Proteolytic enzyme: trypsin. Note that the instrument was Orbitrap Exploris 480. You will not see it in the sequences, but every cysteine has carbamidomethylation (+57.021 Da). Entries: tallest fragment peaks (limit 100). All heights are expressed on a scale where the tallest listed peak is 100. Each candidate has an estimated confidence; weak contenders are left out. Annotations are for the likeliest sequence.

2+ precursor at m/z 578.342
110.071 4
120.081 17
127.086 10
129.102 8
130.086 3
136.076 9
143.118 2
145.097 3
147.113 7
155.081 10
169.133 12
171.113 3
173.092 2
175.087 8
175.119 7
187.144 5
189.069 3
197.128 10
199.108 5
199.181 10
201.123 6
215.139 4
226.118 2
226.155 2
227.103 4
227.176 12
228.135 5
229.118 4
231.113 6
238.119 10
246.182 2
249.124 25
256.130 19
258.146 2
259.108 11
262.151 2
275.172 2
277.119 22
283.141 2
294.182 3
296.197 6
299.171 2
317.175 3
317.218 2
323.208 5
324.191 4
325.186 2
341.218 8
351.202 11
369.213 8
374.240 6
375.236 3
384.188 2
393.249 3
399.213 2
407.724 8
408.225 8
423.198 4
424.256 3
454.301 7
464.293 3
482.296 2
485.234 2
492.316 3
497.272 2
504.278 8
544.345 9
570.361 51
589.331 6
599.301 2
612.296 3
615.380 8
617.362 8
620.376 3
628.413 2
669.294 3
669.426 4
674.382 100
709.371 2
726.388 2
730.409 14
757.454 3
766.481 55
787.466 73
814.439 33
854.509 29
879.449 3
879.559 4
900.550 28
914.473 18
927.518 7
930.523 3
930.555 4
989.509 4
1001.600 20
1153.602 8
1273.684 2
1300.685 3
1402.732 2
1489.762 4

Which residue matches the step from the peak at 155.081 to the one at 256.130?
It works out to 101.049, which fits threonine (T) (residue mass 101.048).

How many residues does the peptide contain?
The peptide is 11 residues long.

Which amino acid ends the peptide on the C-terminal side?
Arginine, symbol R.

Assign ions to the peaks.
a2	127.086
b2	155.081
y1	175.119
a3	228.135
b3-H2O	238.119
b3	256.130
y2	262.151
a4	341.218
b4-H2O	351.202
b4	369.213
y3	375.236
a5	454.301
b5	482.296
y4	504.278
y5	617.362
y6	674.382
y7	787.466
y8	900.550
y9	1001.600

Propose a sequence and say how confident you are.
1. GPTLIGIELSR | 99%

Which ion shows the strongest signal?
Ion: y6. m/z: 674.382. Corresponds to the last 6 residues (GIELSR), charge 1+.

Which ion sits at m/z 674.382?
What appears at m/z 674.382 is y6, namely the last 6 residues (GIELSR), charge 1+.

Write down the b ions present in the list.
b2, b3, b4 and b5.

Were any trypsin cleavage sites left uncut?
Zero.